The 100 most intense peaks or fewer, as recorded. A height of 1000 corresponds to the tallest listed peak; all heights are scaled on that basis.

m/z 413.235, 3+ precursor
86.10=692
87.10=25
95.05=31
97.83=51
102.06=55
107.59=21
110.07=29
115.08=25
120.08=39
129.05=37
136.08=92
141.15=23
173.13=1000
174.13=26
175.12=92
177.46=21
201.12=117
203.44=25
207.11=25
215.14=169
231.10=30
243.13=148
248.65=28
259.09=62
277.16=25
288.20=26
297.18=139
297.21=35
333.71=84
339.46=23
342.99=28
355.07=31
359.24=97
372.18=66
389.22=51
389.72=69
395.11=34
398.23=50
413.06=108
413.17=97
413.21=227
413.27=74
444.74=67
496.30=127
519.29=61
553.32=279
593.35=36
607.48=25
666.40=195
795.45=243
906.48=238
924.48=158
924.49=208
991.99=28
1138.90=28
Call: SLIEEIGHALR [99%]
Modified residues: none
Molecular formula: C54H92N16O17
Monoisotopic mass: 1236.6826 Da
Share of listed intensity explained: 74%
Cleavages seen: 9 of 10
Order not fixed by the main ion series: S1-L2
Fragment annotation: 86.10 is imm L/I | 87.10 is imm L/I isotope | 102.06 is imm E | 110.07 is imm H | 173.13 is a2 | 174.13 is a2 isotope | 175.12 is y1 | 201.12 is b2 | 215.14 is internal-IE-CO | 231.10 is internal-EE-CO | 243.13 is internal-IE | 248.65 is y4^2+ | 259.09 is internal-EE | 277.16 is y5^2+ | 288.20 is y2 | 333.71 is y6^2+ | 359.24 is y3 | 372.18 is internal-IEE | 389.22 is y7-H2O^2+ | 389.72 is y7-NH3^2+ | 398.23 is y7^2+ | 496.30 is y4 | 519.29 is y9^2+ | 553.32 is y5 | 666.40 is y6 | 795.45 is y7 | 906.48 is y8-H2O | 924.49 is y8

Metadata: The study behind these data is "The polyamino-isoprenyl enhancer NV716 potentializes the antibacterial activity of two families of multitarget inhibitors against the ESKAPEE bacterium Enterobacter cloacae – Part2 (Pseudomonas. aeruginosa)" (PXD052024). Sampled organism(s): Pseudomonas aeruginosa BWHPSA046. Conditions of this sample: strain: PAO1; material: total cell lysate; extract: streptavidin enrichment of desthiobiotin-clicked proteins. Protease used: trypsin. Note that the instrument was Q Exactive Plus. Fragments with a clear isotope pattern were recalculated as singly charged ions.